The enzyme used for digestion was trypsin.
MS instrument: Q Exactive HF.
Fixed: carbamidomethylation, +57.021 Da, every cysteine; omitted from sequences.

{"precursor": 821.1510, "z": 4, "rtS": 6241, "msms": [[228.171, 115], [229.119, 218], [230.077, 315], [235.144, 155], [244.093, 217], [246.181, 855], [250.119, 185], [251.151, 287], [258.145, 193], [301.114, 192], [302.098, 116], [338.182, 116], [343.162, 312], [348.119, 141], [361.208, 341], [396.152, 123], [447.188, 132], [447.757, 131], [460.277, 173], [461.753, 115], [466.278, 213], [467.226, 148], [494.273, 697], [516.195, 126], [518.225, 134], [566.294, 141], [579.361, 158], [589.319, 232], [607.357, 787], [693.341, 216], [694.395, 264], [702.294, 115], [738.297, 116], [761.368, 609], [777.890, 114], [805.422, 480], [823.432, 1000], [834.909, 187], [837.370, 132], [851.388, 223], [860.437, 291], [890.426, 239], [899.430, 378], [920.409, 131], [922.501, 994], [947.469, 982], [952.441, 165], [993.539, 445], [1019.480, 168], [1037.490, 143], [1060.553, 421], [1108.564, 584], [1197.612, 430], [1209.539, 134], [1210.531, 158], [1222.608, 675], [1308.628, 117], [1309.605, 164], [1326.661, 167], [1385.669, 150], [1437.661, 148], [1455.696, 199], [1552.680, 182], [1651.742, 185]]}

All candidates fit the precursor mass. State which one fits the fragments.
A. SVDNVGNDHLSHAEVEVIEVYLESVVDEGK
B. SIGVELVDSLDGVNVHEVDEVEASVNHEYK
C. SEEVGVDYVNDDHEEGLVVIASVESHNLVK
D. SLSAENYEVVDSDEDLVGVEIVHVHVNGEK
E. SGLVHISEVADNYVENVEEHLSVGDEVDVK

E, that is, SGLVHISEVADNYVENVEEHLSVGDEVDVK. For the b and y ions, the match counts are 0 for A, 2 for B, 2 for C, 0 for D and 26 for E.

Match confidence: 0.99
Assignments:
246.18 → y2
361.21 → y3
460.28 → y4
589.32 → y5
761.37 → y7
860.44 → y8
947.47 → y9
1060.55 → y10
1197.61 → y11
1326.66 → y12
1455.70 → y13
777.89 → y14²⁺
834.91 → y15²⁺
899.43 → y16²⁺
258.15 → b3
494.27 → b5
607.36 → b6
694.40 → b7
823.43 → b8
922.50 → b9
461.75 → b9²⁺
993.54 → b10
1108.56 → b11
1222.61 → b12
1385.67 → b13
693.34 → b13²⁺
228.17 → y2-H2O
890.43 → y16-H2O²⁺
805.42 → b8-H2O
466.28 → a5
579.36 → a6
229.12 → EV internal
230.08 → DN internal
244.09 → EN internal
251.15 → HI internal
301.11 → ADN internal
302.10 → GDE internal
338.18 → HIS internal
343.16 → VEN internal
396.15 → EEH internal
467.23 → HISE internal